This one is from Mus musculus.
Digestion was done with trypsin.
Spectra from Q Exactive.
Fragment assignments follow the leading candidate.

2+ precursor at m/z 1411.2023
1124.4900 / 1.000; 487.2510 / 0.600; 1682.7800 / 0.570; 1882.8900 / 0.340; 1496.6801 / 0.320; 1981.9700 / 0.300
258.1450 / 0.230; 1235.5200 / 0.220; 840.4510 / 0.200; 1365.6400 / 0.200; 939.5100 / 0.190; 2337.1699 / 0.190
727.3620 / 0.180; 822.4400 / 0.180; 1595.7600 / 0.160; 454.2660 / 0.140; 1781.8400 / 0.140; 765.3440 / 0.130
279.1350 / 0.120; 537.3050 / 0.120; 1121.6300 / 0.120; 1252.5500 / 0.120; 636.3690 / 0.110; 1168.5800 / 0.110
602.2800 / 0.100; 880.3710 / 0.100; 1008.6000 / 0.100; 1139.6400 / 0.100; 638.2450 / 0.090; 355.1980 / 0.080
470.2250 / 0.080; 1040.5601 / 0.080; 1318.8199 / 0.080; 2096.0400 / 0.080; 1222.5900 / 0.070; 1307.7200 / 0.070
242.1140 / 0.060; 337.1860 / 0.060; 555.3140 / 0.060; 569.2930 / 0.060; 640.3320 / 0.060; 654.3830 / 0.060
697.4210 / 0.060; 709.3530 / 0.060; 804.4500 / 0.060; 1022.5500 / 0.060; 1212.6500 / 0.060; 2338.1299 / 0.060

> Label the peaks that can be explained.
242.1140 is internal PGS, 258.1450 is b3, 355.1980 is internal PGSI, 454.2660 is internal PGSIV, 470.2250 is y4-NH3, 487.2510 is y4, 555.3140 is internal PGSIVT, 602.2800 is y5, 638.2450 is internal PFDYD, 640.3320 is b7, 709.3530 is b8-H2O, 727.3620 is b8, 765.3440 is y6, 822.4400 is b9-H2O, 840.4510 is b9, 880.3710 is y7, 939.5100 is b10, 1022.5500 is b11-H2O, 1040.5601 is b11, 1121.6300 is b12-H2O, 1124.4900 is y9, 1139.6400 is b12, 1168.5800 is y21++, 1235.5200 is y10-NH3, 1252.5500 is y10, 1307.7200 is b14-H2O, 1365.6400 is y11, 1496.6801 is y12, 1595.7600 is y13, 1682.7800 is y14, 1781.8400 is y15, 1882.8900 is y16, 1981.9700 is y17

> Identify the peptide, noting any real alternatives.
SGIIDPGSIVTVSVMLQPFDYDPNEK [very high]

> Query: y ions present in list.
y4, y5, y6, y7, y9, y10, y11, y12, y13, y14, y15, y16, y17 and y21.

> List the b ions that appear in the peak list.
b3, b7, b8, b9, b10, b11 and b12.